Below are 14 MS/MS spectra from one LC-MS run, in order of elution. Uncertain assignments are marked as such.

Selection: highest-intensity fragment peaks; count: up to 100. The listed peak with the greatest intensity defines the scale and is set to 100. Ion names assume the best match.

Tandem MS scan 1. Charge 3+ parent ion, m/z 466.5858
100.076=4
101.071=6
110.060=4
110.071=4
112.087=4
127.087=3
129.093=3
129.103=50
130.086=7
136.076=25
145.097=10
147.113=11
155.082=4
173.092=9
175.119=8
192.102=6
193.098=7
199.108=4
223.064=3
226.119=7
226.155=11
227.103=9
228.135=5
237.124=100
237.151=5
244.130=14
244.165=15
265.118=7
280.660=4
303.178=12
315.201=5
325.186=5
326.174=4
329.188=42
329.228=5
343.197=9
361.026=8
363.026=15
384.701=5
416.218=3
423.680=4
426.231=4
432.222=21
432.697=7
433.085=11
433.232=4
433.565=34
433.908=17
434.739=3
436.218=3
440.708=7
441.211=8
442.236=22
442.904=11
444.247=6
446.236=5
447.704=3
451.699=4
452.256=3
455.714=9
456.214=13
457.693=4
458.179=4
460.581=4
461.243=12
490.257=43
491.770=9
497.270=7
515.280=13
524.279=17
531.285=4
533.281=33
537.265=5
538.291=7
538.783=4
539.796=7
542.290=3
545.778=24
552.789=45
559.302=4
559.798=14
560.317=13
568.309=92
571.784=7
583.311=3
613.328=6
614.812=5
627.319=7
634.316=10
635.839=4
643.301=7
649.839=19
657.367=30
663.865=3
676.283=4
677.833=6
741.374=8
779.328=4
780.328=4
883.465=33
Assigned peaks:
175.119 → y1 +R
303.178 → y2 +Q
432.222 → y3 +E
560.317 → y4 +K
280.660 → y4(2+)
657.367 → y5 +P
329.188 → y5(2+)
883.465 → y7 +PE
442.236 → y7(2+)
491.770 → y8(2+) +V
613.328 → y10(2+) +DK
663.865 → y11(2+) +T
442.904 → y11(3+)
173.092 → b2 +AT
416.218 → b4 +DK
515.280 → b5 +V
741.374 → b7 +PE
384.701 → y6-H2O(2+)
433.232 → y7-H2O(2+)
155.082 → b2-H2O
497.270 → b5-H2O
145.097 → a2
460.581 → p-H2O(3+)
326.174 → int VPE
343.197 → int DKV
444.247 → int TDKV
101.071 → immonium Q
112.087 → immonium R-NH3
Top hit: ATDKVPEPKEQR
Chance of being right: 0.99
Runners-up: none found
Modifications: none
Precursor neutral mass: 1396.736 Da
Residues whose order the peaks leave open: D3-K4, P6-E7

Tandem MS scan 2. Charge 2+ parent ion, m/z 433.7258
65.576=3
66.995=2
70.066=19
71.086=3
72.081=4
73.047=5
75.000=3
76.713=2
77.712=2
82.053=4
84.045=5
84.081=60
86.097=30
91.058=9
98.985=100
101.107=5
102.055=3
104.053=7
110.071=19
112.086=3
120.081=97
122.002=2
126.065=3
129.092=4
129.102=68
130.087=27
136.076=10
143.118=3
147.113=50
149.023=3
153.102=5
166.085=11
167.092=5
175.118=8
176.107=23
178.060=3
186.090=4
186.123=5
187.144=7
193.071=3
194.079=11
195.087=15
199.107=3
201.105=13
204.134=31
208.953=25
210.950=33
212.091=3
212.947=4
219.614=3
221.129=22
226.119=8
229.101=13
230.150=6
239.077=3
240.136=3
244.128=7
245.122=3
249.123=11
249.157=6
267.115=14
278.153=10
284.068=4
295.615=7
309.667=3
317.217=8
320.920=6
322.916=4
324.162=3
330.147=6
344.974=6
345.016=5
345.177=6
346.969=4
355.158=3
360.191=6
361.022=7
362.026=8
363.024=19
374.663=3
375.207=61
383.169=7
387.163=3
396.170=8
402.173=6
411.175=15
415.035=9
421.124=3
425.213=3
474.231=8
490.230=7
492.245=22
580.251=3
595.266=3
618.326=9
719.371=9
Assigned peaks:
147.113 → y1 +K
278.153 → y2 +M
375.207 → y3 +P
490.230 → y4 +D
618.326 → y5 +K
309.667 → y5(2+)
719.371 → y6 +T
360.191 → y6(2+)
249.123 → b2 +FT
492.245 → b4 +KD
129.102 → y1-H2O
130.087 → y1-NH3
474.231 → b4-H2O
221.129 → a2
425.213 → p-NH3(2+)
345.177 → int TKD
70.066 → immonium P
84.081 → immonium K-NH3
101.107 → immonium K
104.053 → immonium M
120.081 → immonium F
Top hit: FTKDPMK
Chance of being right: 0.99
Runners-up: none found
Modifications: none
Precursor neutral mass: 865.437 Da
Residues whose order the peaks leave open: none

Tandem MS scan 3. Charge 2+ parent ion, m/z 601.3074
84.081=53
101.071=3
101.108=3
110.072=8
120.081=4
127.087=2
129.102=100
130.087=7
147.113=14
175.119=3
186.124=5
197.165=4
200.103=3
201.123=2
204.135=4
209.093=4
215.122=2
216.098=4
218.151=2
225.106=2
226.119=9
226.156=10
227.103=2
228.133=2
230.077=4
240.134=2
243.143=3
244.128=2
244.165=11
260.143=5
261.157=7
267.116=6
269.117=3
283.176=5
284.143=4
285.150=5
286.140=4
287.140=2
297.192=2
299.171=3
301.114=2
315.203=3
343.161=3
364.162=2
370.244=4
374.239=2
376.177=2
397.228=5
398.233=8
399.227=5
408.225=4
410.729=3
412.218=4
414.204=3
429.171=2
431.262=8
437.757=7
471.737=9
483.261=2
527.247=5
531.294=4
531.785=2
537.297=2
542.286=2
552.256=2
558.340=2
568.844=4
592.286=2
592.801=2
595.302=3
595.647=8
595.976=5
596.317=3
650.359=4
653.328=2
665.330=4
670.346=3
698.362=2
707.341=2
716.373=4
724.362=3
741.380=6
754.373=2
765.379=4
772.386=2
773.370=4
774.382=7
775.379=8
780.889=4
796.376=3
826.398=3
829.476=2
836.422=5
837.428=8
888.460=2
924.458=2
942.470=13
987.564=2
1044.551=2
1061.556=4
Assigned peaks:
147.113 → y1 +K
716.373 → y6
942.470 → y8 +PE
471.737 → y8(2+)
260.143 → b2 +KM
924.458 → b8
129.102 → y1-H2O
130.087 → y1-NH3
698.362 → y6-H2O
414.204 → y7-H2O(2+)
101.108 → a1
592.801 → p-NH3(2+)
84.081 → immonium K-NH3
110.072 → immonium H
Top hit: KMPEHSTLMK
Chance of being right: 0.90
Runners-up: none found
Modifications: none
Precursor neutral mass: 1200.600 Da
Residues whose order the peaks leave open: K1-M2, P3-E4, H5-L8

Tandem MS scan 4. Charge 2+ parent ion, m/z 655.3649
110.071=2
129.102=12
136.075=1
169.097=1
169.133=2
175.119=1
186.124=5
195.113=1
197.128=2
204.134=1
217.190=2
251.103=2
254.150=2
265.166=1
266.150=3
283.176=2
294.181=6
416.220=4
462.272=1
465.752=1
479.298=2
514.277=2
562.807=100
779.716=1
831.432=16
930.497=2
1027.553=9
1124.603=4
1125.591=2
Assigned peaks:
175.119 → y1 +R
831.432 → y8
416.220 → y8(2+)
930.497 → y9 +V
465.752 → y9(2+)
1027.553 → y10 +P
514.277 → y10(2+)
1124.603 → y11 +P
562.807 → y11(2+)
186.124 → b2 +GK
283.176 → b3 +P
479.298 → b5 +PV
169.097 → b2-NH3
265.166 → b3-H2O
266.150 → b3-NH3
462.272 → b5-NH3
169.133 → int PV-CO
195.113 → int PP
197.128 → int PV
294.181 → int PPV
Top hit: GKPPVPNSTVSAR
Chance of being right: 0.90
Runners-up: none found
Modifications: none
Precursor neutral mass: 1308.715 Da
Residues whose order the peaks leave open: G1-K2, P6-A12

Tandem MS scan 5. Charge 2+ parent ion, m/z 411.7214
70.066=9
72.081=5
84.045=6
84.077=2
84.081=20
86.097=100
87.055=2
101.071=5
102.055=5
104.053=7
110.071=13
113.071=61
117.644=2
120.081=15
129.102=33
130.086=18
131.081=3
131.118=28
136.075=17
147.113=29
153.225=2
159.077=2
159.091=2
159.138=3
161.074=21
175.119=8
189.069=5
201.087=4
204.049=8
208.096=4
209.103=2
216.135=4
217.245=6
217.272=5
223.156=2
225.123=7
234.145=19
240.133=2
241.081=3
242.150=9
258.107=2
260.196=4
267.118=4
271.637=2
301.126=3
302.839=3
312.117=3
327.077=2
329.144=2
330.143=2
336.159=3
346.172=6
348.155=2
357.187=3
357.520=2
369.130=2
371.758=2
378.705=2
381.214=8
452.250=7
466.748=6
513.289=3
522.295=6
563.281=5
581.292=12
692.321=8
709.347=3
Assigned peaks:
147.113 → y1 +K
234.145 → y2 +S
381.214 → y3 +F
452.250 → y4 +A
581.292 → y5 +E
709.347 → y6 +Q
242.150 → b2 +LQ
129.102 → y1-H2O
130.086 → y1-NH3
216.135 → y2-H2O
563.281 → y5-H2O
692.321 → y6-NH3
346.172 → y6-H2O(2+)
225.123 → b2-NH3
201.087 → int EA
258.107 → int QE
329.144 → int QEA
330.143 → int EAF-H2O
348.155 → int EAF
84.045 → immonium E-H2O
84.081 → immonium K-NH3
86.097 → immonium L/I
101.071 → immonium Q
102.055 → immonium E
120.081 → immonium F
Top hit: LQEAFSK
Chance of being right: 0.99
Runners-up: none found
Modifications: none
Precursor neutral mass: 821.428 Da
Residues whose order the peaks leave open: none

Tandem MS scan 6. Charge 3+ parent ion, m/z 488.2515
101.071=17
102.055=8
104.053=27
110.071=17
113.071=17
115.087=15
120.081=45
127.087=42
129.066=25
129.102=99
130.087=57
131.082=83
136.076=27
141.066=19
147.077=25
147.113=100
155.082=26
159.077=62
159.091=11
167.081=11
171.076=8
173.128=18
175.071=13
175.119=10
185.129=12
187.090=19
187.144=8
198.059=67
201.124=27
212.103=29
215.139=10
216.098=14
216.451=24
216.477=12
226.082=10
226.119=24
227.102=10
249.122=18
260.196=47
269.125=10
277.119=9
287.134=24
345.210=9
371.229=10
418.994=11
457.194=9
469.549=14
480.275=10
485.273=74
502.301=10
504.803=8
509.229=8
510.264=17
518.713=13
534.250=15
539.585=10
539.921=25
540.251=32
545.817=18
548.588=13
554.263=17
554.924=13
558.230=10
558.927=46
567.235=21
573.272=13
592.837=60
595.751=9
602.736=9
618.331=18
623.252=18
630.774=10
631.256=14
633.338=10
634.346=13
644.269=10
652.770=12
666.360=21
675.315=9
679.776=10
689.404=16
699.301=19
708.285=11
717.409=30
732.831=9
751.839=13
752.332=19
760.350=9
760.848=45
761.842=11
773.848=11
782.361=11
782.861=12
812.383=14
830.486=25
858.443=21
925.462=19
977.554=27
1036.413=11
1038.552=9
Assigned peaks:
147.113 → y1 +K
260.196 → y2 +I
187.144 → y3(2+) +L
592.837 → y11(2+)
666.360 → y12(2+) +M[+15.9949]
129.102 → y1-H2O
130.087 → y1-NH3
102.055 → immonium E
104.053 → immonium M
Top hit: MM[+15.9949]PRGEGSDILIK
Chance of being right: 0.75
Runners-up: M[+15.9949]MPRGEGSDILIK (0.15)
The site of the modification is ambiguous.
Precursor neutral mass: 1461.733 Da

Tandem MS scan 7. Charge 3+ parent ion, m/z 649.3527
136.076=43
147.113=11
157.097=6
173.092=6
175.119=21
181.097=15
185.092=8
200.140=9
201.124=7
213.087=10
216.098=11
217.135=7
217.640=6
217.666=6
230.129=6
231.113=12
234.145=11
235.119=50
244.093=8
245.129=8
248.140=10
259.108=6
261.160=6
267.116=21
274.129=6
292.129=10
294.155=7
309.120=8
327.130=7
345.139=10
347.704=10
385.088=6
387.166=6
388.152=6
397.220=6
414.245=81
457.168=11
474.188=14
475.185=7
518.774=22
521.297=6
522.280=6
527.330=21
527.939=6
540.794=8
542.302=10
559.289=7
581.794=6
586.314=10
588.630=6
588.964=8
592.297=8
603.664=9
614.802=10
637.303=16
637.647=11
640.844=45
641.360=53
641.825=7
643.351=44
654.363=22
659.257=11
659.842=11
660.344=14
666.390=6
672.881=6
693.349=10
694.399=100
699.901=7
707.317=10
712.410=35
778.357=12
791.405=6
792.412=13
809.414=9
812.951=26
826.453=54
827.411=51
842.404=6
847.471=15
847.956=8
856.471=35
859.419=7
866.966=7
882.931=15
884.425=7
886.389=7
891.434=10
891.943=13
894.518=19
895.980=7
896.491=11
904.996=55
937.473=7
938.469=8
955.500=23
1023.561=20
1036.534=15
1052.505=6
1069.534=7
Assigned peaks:
147.113 → y1 +K
234.145 → y2 +S
521.297 → y5 +SSL
699.901 → y13(2+)
812.951 → y15(2+) +PE
542.302 → y15(3+)
856.471 → y16(2+) +S
904.996 → y17(2+) +P
603.664 → y17(3+)
235.119 → b2 +HP
847.471 → y16-H2O(2+)
896.491 → y17-NH3(2+)
791.405 → b15-H2O(2+)
847.956 → b16-H2O(2+)
294.155 → a3
643.351 → p-H2O(3+)
Top hit: HPSPELSRLISAHSSLSK
Chance of being right: 0.90
Runners-up: none found
Modifications: none
Precursor neutral mass: 1945.036 Da
Residues whose order the peaks leave open: P4-E5, L6-H13, S14-L16

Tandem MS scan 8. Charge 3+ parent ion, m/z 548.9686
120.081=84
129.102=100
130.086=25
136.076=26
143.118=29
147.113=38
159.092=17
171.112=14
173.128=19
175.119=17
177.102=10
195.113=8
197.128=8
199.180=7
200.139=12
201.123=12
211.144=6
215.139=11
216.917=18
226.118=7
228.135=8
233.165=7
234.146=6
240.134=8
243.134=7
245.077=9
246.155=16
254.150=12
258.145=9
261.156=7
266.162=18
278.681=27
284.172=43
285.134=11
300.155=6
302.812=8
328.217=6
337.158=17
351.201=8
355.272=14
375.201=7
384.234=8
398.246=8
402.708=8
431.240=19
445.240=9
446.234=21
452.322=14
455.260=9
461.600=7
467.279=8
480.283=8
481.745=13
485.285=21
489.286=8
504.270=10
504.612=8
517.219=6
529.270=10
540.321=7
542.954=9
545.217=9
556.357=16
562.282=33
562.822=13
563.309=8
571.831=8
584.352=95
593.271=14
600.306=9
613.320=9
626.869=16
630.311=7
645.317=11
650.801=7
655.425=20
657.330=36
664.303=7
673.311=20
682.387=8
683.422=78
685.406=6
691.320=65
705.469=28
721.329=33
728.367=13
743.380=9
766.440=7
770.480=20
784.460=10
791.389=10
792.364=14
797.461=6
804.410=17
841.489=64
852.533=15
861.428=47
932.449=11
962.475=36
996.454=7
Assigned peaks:
147.113 → y1 +K
284.172 → y2 +H
431.240 → y3 +F
562.282 → y4 +M
691.320 → y5 +E
804.410 → y6 +I
402.708 → y6(2+)
861.428 → y7 +G
962.475 → y8 +T
481.745 → y8(2+)
228.135 → b2 +NI
384.234 → b3 +R
485.285 → b4 +T
584.352 → b5 +V
683.422 → b6 +V
784.460 → b7 +T
841.489 → b8 +G
129.102 → y1-H2O
130.086 → y1-NH3
266.162 → y2-H2O
673.311 → y5-H2O
337.158 → y5-H2O(2+)
200.139 → a2
556.357 → a5
655.425 → a6
143.118 → int GI-CO
171.112 → int GI
173.128 → int TV-CO
201.123 → int TV
215.139 → int IE-CO
240.134 → int VTG-H2O
243.134 → int IE
258.145 → int VTG
285.134 → int FH
300.155 → int GIE
545.217 → int EMFH
120.081 → immonium F
Top hit: NIRTVVTGIEMFHK
Chance of being right: 0.99
Runners-up: none found
Modifications: none
Precursor neutral mass: 1643.884 Da
Residues whose order the peaks leave open: N1-I2

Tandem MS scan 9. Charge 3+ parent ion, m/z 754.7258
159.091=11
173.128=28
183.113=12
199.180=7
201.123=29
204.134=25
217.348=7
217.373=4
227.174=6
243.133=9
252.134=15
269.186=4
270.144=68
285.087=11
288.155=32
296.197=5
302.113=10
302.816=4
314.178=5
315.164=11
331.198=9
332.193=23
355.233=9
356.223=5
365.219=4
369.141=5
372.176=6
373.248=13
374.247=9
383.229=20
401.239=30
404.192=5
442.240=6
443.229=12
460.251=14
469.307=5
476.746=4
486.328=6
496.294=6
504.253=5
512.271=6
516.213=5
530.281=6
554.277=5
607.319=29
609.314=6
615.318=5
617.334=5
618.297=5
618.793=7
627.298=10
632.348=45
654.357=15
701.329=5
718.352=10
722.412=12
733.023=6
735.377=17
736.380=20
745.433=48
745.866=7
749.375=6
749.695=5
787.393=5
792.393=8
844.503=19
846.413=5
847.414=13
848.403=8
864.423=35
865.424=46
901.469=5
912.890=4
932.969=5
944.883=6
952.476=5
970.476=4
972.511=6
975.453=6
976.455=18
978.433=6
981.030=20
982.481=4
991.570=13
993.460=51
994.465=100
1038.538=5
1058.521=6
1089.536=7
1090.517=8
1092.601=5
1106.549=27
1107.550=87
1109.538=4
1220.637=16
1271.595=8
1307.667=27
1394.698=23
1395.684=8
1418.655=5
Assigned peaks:
332.193 → y3 +ANK
632.348 → y6 +GSR
745.433 → y7 +L
844.503 → y8 +V
991.570 → y9 +F
496.294 → y9(2+)
1092.601 → y10 +T
981.030 → y18(2+)
654.357 → y18(3+)
1038.538 → y19(2+) +D
302.113 → b2 +WD
982.481 → b8
1271.595 → b11 +STT
1418.655 → b12 +F
1058.521 → b19(2+)
315.164 → y3-NH3
615.318 → y6-NH3
972.511 → y18-NH3(2+)
627.298 → b11-H2O(2+)
701.329 → b12-NH3(2+)
159.091 → immonium W
Top hit: WDPARLNESTTFVLGSRANK
Chance of being right: 0.99
Runners-up: none found
Modifications: none
Precursor neutral mass: 2261.156 Da
Residues whose order the peaks leave open: P3-E8, S9-T10, G15-R17, A18-N19
Probably co-isolated: ISSLLEEQFQQGK, charge 2, m/z 753.89; its peaks: b2 201.123, y2 204.134, b3 288.155, b4 401.239, y4 460.251, y5 607.319, y6 735.377, y7 864.423, y8 993.460, y9 1106.549

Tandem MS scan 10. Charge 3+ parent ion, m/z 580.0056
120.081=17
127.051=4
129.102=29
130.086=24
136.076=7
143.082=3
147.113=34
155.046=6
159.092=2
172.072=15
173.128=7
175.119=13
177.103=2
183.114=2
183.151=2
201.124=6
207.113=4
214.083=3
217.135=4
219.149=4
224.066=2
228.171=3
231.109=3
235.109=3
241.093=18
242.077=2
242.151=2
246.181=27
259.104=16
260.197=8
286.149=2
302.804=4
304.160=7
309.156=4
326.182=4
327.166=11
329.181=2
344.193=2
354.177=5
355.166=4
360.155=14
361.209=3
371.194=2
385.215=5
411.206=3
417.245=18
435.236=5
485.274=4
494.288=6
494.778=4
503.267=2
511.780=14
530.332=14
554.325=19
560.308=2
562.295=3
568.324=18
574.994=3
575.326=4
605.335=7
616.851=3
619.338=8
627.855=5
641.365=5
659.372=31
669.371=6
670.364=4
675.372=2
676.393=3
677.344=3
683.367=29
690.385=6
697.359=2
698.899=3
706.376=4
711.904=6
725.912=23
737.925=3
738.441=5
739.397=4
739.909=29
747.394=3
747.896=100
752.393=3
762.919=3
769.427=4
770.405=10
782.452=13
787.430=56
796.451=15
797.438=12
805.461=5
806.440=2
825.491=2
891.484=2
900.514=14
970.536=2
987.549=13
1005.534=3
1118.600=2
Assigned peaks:
147.113 → y1 +K
260.197 → y2 +L
511.780 → y8(2+)
494.288 → b8(2+)
619.338 → b10(2+) +SY
683.367 → b11(2+) +Q
739.909 → b12(2+) +L
796.451 → b13(2+) +L
129.102 → y1-H2O
130.086 → y1-NH3
1005.534 → y8-NH3
503.267 → y8-NH3(2+)
737.925 → y12-NH3(2+)
219.149 → a2
120.081 → immonium F
136.076 → immonium Y
Top hit: FVLRISRDSYQLLK
Chance of being right: 0.90
Runners-up: none found
Modifications: none
Precursor neutral mass: 1736.995 Da
Residues whose order the peaks leave open: F1-S6, R7-D8, S9-Y10
Probably co-isolated: GNSLQEILER, charge 2, m/z 579.81; its peaks: b2 172.072, y1 175.119, b3 259.104, y2 304.160, y3 417.245, y4 530.332, y5 659.372, y6 787.430, y7 900.514, y8 987.549

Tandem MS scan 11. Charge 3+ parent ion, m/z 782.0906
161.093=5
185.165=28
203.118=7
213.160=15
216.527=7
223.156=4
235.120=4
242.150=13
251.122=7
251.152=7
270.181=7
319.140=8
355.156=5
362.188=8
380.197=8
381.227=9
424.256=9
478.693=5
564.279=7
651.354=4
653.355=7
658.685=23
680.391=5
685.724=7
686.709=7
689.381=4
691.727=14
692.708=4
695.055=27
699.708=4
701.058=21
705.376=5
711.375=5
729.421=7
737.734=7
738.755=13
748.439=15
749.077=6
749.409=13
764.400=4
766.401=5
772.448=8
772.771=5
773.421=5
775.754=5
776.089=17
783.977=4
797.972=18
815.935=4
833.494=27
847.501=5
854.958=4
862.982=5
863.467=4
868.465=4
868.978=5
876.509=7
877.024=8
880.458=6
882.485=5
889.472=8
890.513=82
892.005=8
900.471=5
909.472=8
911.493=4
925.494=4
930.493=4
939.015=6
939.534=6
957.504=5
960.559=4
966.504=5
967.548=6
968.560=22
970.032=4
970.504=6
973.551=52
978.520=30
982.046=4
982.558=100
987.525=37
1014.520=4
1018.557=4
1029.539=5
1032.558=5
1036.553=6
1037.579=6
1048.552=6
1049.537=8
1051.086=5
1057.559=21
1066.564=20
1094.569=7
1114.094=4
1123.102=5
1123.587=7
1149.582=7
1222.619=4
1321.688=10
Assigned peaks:
847.501 → y7
424.256 → y7(2+)
653.355 → y11(2+)
889.472 → y15(2+)
987.525 → y17(2+) +PV
1066.564 → y19(2+) +GT
711.375 → y19(3+)
1123.102 → y20(2+) +L
213.160 → b2 +VL
270.181 → b3 +G
815.935 → y14-H2O(2+)
880.458 → y15-H2O(2+)
930.493 → y16-NH3(2+)
978.520 → y17-H2O(2+)
1029.539 → y18-NH3(2+)
1057.559 → y19-H2O(2+)
1114.094 → y20-H2O(2+)
185.165 → a2
776.089 → p-H2O(3+)
Top hit: VLGTPVETIELTEDRRAFAAR
Chance of being right: 0.90
Runners-up: none found
Modifications: none
Precursor neutral mass: 2343.250 Da
Residues whose order the peaks leave open: P5-V6, E7-E10, L11-D14, R15-R21

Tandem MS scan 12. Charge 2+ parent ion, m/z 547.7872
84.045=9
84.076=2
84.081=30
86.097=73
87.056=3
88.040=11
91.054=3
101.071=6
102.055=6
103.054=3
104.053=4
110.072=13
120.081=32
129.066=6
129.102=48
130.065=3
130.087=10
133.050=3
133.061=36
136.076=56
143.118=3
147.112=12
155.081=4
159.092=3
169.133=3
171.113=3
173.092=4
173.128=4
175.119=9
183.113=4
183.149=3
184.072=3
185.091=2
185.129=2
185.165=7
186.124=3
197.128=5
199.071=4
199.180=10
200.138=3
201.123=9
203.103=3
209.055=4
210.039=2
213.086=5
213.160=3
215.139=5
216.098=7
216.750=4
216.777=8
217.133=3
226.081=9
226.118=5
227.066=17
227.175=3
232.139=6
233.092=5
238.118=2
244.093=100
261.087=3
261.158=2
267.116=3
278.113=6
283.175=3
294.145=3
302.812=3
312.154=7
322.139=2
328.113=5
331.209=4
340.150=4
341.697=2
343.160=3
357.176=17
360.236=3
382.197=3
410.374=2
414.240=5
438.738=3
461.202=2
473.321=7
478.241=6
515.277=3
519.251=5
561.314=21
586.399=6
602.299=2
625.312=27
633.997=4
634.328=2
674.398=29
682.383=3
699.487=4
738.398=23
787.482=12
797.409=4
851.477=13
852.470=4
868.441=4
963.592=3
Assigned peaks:
175.119 → y1 +R
232.139 → y2 +G
331.209 → y3 +V
478.241 → y4 +M[+15.9949]
625.312 → y5 +F
738.398 → y6 +I
851.477 → y7 +I
244.093 → b2 +DQ
357.176 → b3 +I
561.314 → y5-CH4SO
674.398 → y6-CH4SO
787.482 → y7-CH4SO
226.081 → b2-H2O
227.066 → b2-NH3
340.150 → b3-NH3
88.040 → a1
216.098 → a2
84.045 → immonium Q-NH3
86.097 → immonium L/I
101.071 → immonium Q
104.053 → immonium M
120.081 → immonium F
Top hit: DQIIFM[+15.9949]VGR
Chance of being right: 0.99
Runners-up: none found
Modifications: oxidation on M6
Precursor neutral mass: 1093.560 Da
Residues whose order the peaks leave open: D1-Q2

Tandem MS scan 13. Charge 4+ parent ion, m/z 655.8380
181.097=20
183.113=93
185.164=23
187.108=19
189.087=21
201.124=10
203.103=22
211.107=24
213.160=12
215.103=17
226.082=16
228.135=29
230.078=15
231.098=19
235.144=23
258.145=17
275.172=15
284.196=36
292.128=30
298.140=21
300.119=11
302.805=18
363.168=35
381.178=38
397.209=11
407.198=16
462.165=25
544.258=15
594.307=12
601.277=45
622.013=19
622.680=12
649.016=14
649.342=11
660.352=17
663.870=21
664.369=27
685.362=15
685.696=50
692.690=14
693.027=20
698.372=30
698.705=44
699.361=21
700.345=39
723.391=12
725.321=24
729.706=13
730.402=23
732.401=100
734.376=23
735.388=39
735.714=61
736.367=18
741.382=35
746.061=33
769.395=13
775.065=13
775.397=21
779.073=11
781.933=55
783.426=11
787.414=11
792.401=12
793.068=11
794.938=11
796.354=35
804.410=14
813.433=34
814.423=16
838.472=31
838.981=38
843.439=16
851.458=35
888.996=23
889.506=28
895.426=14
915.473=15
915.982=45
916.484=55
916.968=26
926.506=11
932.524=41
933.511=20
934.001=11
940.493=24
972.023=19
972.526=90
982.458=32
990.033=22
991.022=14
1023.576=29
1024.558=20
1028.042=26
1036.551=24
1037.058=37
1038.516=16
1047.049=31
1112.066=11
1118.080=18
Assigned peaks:
407.198 → y3 +MEK
544.258 → y4 +H
601.277 → y5 +G
700.345 → y6 +V
813.433 → y7 +L
926.506 → y8 +L
1023.576 → y9 +P
663.870 → y11(2+) +RF
732.401 → y12(2+) +H
781.933 → y13(2+) +V
838.472 → y14(2+) +L
888.996 → y15(2+) +T
932.524 → y16(2+) +S
622.013 → y16(3+)
990.033 → y17(2+) +D
660.352 → y17(3+)
1047.049 → y18(2+) +N
698.372 → y18(3+)
741.382 → y19(3+) +E
775.065 → y20(3+) +T
211.107 → b2 +[-17.0265]-QV
298.140 → b3 +S
693.027 → b19(3+)
258.145 → y2-H2O
723.391 → y12-H2O(2+)
381.178 → b4-H2O
183.113 → a2
664.369 → y11(2+)+i
698.705 → y18(3+)+i
775.397 → y20(3+)+i
838.981 → y14(2+)+i
Top hit: [-17.0265]-QVSTENDSTLVHRFPLLVGHMEK
Chance of being right: 0.99
Runners-up: none found
Modifications: cyclisation to pyroglutamate on the N-terminus
Precursor neutral mass: 2619.323 Da
Residues whose order the peaks leave open: Q1-V2, R13-F14, M21-K23

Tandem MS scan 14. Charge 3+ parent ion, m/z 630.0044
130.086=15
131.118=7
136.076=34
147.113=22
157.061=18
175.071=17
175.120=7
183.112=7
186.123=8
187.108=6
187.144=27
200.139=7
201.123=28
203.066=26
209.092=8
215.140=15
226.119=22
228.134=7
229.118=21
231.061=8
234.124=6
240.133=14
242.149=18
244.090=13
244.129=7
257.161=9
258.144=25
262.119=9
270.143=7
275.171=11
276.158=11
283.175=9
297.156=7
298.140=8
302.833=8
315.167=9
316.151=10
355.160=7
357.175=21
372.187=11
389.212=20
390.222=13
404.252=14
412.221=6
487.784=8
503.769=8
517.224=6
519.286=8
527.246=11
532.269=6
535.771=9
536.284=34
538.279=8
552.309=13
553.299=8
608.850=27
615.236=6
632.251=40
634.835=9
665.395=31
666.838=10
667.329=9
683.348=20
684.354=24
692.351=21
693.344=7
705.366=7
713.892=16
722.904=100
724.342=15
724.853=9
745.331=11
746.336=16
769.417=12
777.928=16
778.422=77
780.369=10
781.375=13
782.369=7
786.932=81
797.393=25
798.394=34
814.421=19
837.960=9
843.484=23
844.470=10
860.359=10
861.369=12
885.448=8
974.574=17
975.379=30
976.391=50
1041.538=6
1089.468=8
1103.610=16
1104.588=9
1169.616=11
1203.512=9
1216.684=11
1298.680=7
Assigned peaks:
147.113 → y1 +K
276.158 → y2 +E
404.252 → y3 +K
519.286 → y4 +D
974.574 → y8
487.784 → y8(2+)
1103.610 → y9 +E
552.309 → y9(2+)
1216.684 → y10 +L
608.850 → y10(2+)
665.395 → y11(2+) +L
722.904 → y12(2+) +D
786.932 → y13(2+) +Q
843.484 → y14(2+) +I
203.066 → b2 +SD
316.151 → b3 +I
130.086 → y1-NH3
258.144 → y2-H2O
713.892 → y12-H2O(2+)
777.928 → y13-H2O(2+)
778.422 → y13-NH3(2+)
298.140 → b3-H2O
175.071 → a2
357.175 → int DIQ
Top hit: SDIQDLLESVRLDKEK
Chance of being right: 0.99
Runners-up: none found
Modifications: none
Precursor neutral mass: 1886.991 Da
Residues whose order the peaks leave open: S1-D2, S9-L12

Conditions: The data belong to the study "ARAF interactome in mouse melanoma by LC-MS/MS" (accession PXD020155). The analysed material came from Mus musculus. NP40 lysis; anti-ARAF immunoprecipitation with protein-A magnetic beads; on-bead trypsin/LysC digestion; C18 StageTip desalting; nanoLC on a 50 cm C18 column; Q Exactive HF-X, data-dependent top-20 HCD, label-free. Protease: trypsin. Recorded with HCD fragmentation (instrument: Q Exactive HF-X).